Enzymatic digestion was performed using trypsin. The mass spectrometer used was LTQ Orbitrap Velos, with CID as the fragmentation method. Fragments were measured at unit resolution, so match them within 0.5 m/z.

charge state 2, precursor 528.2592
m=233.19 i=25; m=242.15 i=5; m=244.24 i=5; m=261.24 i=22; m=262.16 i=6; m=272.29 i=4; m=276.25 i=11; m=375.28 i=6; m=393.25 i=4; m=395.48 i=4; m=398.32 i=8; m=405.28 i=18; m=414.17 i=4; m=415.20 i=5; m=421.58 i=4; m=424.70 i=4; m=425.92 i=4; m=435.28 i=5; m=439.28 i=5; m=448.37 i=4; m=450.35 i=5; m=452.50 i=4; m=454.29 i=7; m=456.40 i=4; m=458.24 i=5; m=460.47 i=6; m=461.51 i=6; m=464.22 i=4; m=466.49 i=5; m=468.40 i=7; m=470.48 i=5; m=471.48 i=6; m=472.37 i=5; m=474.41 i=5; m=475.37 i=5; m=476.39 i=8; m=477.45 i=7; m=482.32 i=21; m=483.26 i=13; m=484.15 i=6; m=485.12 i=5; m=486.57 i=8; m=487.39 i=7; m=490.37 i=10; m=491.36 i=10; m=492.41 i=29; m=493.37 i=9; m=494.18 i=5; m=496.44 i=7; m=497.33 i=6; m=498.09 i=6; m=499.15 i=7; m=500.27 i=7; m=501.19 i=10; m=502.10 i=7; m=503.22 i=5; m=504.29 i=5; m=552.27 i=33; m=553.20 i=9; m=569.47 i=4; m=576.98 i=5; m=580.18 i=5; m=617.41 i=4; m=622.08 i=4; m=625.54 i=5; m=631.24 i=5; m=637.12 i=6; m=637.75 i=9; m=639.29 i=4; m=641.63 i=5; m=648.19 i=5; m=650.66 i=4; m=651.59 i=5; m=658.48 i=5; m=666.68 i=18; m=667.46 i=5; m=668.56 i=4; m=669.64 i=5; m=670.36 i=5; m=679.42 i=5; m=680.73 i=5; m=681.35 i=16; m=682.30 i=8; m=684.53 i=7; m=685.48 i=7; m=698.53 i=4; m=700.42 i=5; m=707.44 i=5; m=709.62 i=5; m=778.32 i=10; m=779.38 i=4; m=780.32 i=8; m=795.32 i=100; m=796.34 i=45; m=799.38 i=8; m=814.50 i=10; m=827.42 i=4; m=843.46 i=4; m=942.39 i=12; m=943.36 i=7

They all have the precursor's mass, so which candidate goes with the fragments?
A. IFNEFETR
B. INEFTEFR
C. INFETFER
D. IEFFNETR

It's A: IFNEFETR. For the b and y ions, the match counts are 13 for A, 5 for B, 7 for C and 7 for D.

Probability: 99%
Matched peaks: 233.19 [a2], 261.24 [b2], 276.25 [y2], 375.28 [b3], 398.32 [y6^2], 405.28 [y3], 504.29 [b4], 552.27 [y4], 553.20 [y4 M+1], 681.35 [y5], 682.30 [y5 M+1], 778.32 [y6-17], 779.38 [y6-17 M+1], 780.32 [b6], 795.32 [y6], 796.34 [y6 M+1], 942.39 [y7], 943.36 [y7 M+1]